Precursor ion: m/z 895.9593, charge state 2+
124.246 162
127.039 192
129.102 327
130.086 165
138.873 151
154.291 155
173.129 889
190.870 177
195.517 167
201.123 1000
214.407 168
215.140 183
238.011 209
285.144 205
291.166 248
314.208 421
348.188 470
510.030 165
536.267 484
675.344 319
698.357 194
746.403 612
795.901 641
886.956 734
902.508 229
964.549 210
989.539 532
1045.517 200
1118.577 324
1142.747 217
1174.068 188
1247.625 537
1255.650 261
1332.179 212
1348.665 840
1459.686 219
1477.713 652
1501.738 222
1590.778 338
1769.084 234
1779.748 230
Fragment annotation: {"291.17": "y3", "348.19": "y4", "536.27": "y6", "746.40": "y8", "902.51": "y9", "989.54": "y10", "1118.58": "y11", "1247.63": "y12", "1348.67": "y13", "1477.71": "y14", "795.90": "y15++", "201.12": "b2", "314.21": "b3", "1045.52": "b9", "1255.65": "b11", "129.10": "y1-H2O", "130.09": "y1-NH3", "173.13": "a2", "886.96": "p-H2O++"}
Top hit: SLLETEESRPISTGGSK
Estimated confidence: 99%
Close rivals: none
Calculated monoisotopic mass: 1789.9058 Da
Precursor mass error: -1.0 ppm
Matched intensity: 68%
Bonds covered: 11 of 16
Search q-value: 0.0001
Residues whose order the peaks leave open: S1-L2, P10-I11, S12-T13, G15-K17

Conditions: The sample was sourced from Sparus aurata. Experimental condition: material: liver; trial: overcrowding; time: 54 days. Protease for the digest: trypsin. These spectra were measured on Q Exactive.